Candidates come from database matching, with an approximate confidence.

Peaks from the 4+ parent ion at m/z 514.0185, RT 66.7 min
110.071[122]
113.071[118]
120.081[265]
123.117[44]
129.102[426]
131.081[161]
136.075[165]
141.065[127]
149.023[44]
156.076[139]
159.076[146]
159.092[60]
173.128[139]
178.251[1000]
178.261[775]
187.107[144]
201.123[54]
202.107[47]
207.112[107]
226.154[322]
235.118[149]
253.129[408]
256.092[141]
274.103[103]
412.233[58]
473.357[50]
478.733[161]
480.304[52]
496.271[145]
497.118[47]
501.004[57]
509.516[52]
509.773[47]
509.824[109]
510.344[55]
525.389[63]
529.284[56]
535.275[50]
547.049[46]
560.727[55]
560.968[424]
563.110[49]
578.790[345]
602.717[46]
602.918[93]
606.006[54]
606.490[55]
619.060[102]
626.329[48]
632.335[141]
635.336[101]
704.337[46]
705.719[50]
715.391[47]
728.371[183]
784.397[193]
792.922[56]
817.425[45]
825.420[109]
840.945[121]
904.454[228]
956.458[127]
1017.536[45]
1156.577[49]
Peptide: GTDVPKWISIMTERSVPH [high]
Mass error: -0.7 ppm
Intensity explained: 41%
Bonds covered: 11 of 17
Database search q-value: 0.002
Measured neutral mass: 2052.045 Da
Peak annotations: 110.07 immonium H, 131.08 a2, 141.07 b2-H2O, 156.08 y1, 159.08 b2, 159.09 immonium W, 235.12 y2-H2O, 253.13 y2, 256.09 b3-H2O, 274.10 b3, 412.23 int(PKW), 478.73 y8++, 509.52 precursor-H2O++++, 535.28 y9++, 560.97 y14+++, 578.79 y10++, 626.33 y11-H2O++, 632.34 y16+++, 635.34 y11++, 728.37 y12++, 784.40 b7, 825.42 y7, 840.95 y14++, 956.46 y8, 1156.58 y10

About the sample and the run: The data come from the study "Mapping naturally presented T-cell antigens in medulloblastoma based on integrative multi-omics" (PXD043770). Sample source (organism): Homo sapiens. Recorded for this sample: material: brain tumor tissue; clinical group: medulloblastoma; extract: HLA class II immunoprecipitation (Tü39 and L243). No digest: the peptides were measured without adding a protease. MS/MS on Orbitrap Fusion Lumos, fragmentation by HCD.